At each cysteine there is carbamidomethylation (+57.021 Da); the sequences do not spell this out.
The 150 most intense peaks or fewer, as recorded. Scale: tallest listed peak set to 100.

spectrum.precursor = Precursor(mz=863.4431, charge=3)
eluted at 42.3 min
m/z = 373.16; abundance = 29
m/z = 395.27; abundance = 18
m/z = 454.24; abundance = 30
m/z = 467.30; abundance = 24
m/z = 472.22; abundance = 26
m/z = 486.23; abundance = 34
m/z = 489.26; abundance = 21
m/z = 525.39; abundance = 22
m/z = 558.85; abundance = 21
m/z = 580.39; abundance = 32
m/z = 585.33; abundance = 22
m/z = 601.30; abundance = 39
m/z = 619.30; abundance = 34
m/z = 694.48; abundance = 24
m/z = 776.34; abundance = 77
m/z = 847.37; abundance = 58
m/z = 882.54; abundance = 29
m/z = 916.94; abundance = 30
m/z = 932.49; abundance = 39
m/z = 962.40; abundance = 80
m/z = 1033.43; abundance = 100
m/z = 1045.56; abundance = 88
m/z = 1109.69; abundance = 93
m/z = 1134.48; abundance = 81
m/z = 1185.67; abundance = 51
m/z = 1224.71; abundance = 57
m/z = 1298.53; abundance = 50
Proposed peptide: EGWIIGKPAILLYTADAGENWDR
Confidence: 0.90
Mods: none | Error: +0.1 ppm | Cleavages seen: 7 of 22 | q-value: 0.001 | Order taken from the database: E1-W3, I5-Y13, G18-R23
Assigned peaks:
  776.34 y6
  847.37 y7
  962.40 y8
  1033.43 y9
  1134.48 y10
  373.16 b3
  486.23 b4

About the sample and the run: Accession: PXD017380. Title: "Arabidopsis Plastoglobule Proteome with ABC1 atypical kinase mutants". The material is from Arabidopsis thaliana. Sample details: strain: Col-0; time: 2.5 weeks growth; medium: soil, 16 hour photoperiod. The digest was prepared with trypsin. The measurements were made on Q Exactive.